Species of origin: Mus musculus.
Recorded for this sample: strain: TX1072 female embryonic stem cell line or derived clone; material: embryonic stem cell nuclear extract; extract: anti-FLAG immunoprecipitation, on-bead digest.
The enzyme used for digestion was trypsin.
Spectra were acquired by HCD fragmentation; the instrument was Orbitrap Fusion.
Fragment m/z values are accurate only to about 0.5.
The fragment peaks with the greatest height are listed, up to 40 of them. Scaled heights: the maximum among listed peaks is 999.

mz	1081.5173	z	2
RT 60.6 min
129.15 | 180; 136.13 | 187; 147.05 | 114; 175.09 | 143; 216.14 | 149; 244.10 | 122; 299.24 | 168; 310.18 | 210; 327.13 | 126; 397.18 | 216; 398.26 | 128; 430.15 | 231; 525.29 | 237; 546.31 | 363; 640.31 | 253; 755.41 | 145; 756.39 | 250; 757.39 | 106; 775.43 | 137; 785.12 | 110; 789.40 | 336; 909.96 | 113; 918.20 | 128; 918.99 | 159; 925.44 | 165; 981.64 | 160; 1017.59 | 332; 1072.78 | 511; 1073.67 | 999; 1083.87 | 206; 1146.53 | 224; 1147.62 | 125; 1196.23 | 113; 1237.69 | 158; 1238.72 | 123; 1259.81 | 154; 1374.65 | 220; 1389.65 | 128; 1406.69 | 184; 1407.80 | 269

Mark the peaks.
y1-H2O: 129.15
y1: 147.05
a2: 299.24
y2: 310.18
b2: 327.13
y3: 397.18
b3: 430.15
y4: 525.29
y5: 640.31
y6: 755.41
b6: 756.39
b6 iso1: 757.39
y8: 925.44
parent-H2O 2+: 1072.78
b10: 1237.69
b10 iso1: 1238.72
y12-NH3 or b12-H2O: 1389.65
y12: 1406.69
b12: 1407.80

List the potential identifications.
{"YYCLNVPLRDGIDDQSYK": "99%"}

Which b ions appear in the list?
b2, b3, b6, b10 and b12.

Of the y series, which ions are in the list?
y1, y2, y3, y4, y5, y6, y8 and y12.

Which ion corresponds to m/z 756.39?
At m/z 756.39: b6, corresponding to the first 6 residues (YYCLNV), charge 1+.